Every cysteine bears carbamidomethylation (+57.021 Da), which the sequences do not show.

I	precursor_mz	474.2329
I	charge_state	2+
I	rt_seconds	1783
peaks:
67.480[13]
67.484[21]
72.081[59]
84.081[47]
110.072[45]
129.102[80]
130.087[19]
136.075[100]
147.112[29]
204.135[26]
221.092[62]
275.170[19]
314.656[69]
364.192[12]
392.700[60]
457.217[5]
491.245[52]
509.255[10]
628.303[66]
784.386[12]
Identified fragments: y1 +K at 147.112; y2 +G at 204.135; y3 +A at 275.170; y5 +SE at 491.245; y6 +H at 628.303; y6^2 at 314.656; y7^2 +V at 364.192; y8 +G at 784.386; y8^2 at 392.700; b2 +YG at 221.092; b4 +VH at 457.217; y1-H2O at 129.102; y1-NH3 at 130.087; immonium V at 72.081; immonium K-NH3 at 84.081; immonium H at 110.072; immonium Y at 136.075
ID: YGVHSEAGK, very strong
Formula: C41H62N12O14; Monoisotopic mass: 946.4508 Da; Mass error: +0.4 ppm; Share of listed intensity explained: 95%; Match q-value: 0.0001; Protein: Arginine deiminase (arcA, Q88P52); Residues the ladder does not order: S5-E6

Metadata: The specimen is from Pseudomonas putida KT2440. Conditions of this sample: strain: PaW85 (KT2440 isogenic); material: whole cells; genotype: truA deletion; medium: M9 glucose + casamino acids; time: mid-log phase. The sample was digested using trypsin. Instrument | LTQ Orbitrap XL.